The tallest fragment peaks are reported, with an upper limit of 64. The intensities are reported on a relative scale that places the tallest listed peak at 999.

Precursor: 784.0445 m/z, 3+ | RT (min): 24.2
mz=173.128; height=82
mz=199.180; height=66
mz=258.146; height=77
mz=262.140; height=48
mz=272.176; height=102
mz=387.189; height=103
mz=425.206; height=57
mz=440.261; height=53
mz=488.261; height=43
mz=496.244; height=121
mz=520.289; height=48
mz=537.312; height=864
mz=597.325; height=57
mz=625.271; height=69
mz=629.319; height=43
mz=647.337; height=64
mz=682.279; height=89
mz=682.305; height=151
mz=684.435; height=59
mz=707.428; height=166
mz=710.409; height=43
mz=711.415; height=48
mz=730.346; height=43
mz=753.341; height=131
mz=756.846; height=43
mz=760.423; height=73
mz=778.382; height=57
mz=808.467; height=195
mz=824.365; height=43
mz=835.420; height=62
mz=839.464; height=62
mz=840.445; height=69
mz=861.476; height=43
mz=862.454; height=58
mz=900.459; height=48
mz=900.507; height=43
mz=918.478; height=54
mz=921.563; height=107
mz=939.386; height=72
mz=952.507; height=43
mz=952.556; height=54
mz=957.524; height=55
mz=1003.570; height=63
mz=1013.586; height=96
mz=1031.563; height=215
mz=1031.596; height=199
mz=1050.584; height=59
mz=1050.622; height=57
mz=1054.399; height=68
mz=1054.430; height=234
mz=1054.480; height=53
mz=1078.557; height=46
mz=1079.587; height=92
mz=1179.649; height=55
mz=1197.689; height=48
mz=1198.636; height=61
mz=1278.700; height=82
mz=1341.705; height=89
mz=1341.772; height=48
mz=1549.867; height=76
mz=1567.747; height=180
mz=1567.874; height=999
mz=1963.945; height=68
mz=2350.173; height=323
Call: SLGEPIIELGSTVDDAAGEAYDK
Certainty: almost certain, 99%
PTMs: none
Precursor mass error: -4.5 ppm
Intensity explained: 24%
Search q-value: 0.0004
Measured neutral mass: 2349.112 Da
Order not shown by the fragments: S1-G3, P5-I6, G10-V13, D22-K23
Fragment ions: 173.128 -> a2, 258.146 -> b3, 262.140 -> y2, 387.189 -> b4, 425.206 -> y3, 496.244 -> y4, 597.325 -> b6, 625.271 -> y5, 682.305 -> y6, 710.409 -> b7, 753.341 -> y7, 778.382 -> precursor-NH3 3+, 824.365 -> y8, 839.464 -> b8, 939.386 -> y9, 952.556 -> b9, 1054.430 -> y10, 1078.557 -> b11-H2O, 1179.649 -> b12-H2O, 1278.700 -> b13-H2O, 1963.945 -> y19

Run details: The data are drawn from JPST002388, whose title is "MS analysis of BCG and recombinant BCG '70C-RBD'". Recorded for this sample: organism: Mycobacterium bovis BCG; medium: Sauton medium; extract: SDS-PAGE gel band, in-gel trypsin digest. Digestion enzyme: trypsin. Instrument for these spectra: TripleTOF 5600.